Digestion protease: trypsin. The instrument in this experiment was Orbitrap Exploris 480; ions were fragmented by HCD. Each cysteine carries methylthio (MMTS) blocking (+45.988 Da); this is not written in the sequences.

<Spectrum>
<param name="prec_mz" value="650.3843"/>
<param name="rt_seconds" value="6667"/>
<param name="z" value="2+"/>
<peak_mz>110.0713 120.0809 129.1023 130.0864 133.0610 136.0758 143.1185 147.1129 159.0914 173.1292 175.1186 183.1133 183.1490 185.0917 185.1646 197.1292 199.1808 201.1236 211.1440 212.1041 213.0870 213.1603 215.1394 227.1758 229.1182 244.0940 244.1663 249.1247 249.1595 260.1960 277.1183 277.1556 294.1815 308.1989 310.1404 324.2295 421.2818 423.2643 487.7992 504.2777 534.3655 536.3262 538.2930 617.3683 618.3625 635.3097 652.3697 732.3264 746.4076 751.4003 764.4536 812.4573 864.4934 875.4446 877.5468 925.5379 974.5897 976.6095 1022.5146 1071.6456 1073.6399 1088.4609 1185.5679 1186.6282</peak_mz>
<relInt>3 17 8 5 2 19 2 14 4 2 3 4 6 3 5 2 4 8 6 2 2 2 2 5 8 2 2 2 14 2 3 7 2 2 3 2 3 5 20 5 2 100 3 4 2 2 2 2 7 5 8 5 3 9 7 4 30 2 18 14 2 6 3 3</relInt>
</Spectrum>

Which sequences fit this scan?
IDPPLIIDYLK
Est. probability: 99%

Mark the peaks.
ion	m/z
y1	147.11
y2	260.20
y3	423.26
y4	538.29
y6	764.45
y7	877.55
y8	974.59
y8²⁺	487.80
y9	1071.65
y9²⁺	536.33
b2	229.12
y1-H2O	129.10
y1-NH3	130.09
a2	201.12
int. PL-CO	183.15
int. DP-CO	185.09
int. LI-CO	199.18
int. PL	211.14
int. DP	213.09
int. LI	227.18
int. YL-CO	249.16
int. YL	277.16
int. PPL	308.20
int. DPP	310.14
int. PLI	324.23
int. PPLI	421.28
int. PPLII	534.37
immonium Y	136.08

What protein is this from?
Poly [ADP-ribose] polymerase (Parp14, F1LZ05), residues 670 to 680.

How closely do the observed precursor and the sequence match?
The mass error is +4.2 ppm, as the calculated m/z is 650.3816.